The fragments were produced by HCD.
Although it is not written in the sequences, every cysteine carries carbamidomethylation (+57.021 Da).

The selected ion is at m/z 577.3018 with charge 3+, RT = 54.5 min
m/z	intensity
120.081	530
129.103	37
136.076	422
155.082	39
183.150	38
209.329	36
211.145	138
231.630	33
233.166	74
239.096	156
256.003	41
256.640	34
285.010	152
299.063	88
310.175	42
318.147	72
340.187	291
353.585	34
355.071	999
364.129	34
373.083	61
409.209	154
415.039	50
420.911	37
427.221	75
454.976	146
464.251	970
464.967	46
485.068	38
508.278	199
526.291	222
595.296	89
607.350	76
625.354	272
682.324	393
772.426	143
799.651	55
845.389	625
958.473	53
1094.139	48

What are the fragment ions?
310.175: y2+, 464.251: y4+, 595.296: y5+, 682.324: y6+, 845.389: y7+, 958.473: y8+, 211.145: b2+, 340.187: b3+, 427.221: b4+, 526.291: b5+, 625.354: b6+, 772.426: b7+, 129.103: y1-H2O+, 409.209: b4-H2O+, 508.278: b5-H2O+, 607.350: b6-H2O+, 183.150: a2+, 155.082: internal PG, 318.147: internal PGY, 120.081: immonium F, 136.076: immonium Y

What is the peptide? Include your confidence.
PLESVVFIYSMPGYK
Estimated confidence: near certain
Alternatives: nothing close

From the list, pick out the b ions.
b2, b3, b4, b5, b6 and b7.

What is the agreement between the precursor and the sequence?
With a calculated m/z of 577.3005, the error comes to +2.2 ppm.

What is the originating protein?
Twinfilin-2 (TWF2, Q6IBS0), residues 249 to 263.

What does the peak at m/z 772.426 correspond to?
The signal at m/z 772.426 corresponds to b7+, namely the first 7 residues (PLESVVF), charge 1+.